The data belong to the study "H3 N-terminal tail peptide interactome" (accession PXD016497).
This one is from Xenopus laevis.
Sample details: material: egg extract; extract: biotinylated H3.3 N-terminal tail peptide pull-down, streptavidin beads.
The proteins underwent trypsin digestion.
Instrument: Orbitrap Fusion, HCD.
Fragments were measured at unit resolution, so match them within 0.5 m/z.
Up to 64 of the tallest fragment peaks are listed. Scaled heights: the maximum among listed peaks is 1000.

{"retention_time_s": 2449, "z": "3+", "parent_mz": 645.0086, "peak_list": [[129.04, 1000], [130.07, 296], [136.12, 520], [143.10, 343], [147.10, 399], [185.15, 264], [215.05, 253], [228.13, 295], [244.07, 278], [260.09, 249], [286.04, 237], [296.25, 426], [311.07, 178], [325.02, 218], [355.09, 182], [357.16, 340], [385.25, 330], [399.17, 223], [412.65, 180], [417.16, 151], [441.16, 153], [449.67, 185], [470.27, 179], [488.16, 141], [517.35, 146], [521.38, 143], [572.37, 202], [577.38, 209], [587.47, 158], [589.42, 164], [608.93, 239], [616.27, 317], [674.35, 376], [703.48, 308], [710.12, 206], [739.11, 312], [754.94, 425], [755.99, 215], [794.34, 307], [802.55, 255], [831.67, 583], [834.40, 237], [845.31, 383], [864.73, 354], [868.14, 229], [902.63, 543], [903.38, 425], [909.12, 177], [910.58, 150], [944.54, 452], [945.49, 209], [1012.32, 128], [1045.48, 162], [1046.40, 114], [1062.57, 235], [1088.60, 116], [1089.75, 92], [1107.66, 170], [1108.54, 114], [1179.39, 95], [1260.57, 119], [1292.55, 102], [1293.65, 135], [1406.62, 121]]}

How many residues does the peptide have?
It has 17 residues.

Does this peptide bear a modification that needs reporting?
None.

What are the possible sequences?
ISQQALNAYVQAERVDK (99%)

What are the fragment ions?
147.10 -> y1 +K, 517.35 -> y4 +RVD, 845.31 -> y7 +QAE, 944.54 -> y8 +V, 1107.66 -> y9 +Y, 1292.55 -> y11 +NA, 703.48 -> y12++ +L, 739.11 -> y13++ +A, 910.58 -> y16++ +SQQ, 1088.60 -> b10, 608.93 -> b11++ +Q, 129.04 -> y1-H2O, 244.07 -> y2-H2O, 311.07 -> b3-H2O, 136.12 -> imm. Y, 945.49 -> y8 M+1, 1089.75 -> b10 M+1, 1108.54 -> y9 M+1

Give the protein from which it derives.
Tetratricopeptide repeat protein 5 OB fold domain-containing protein (ttc5.S, A0A974DW49), residues 213 to 229; number of other genes with the same peptide: 2.

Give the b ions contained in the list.
b10 and b11.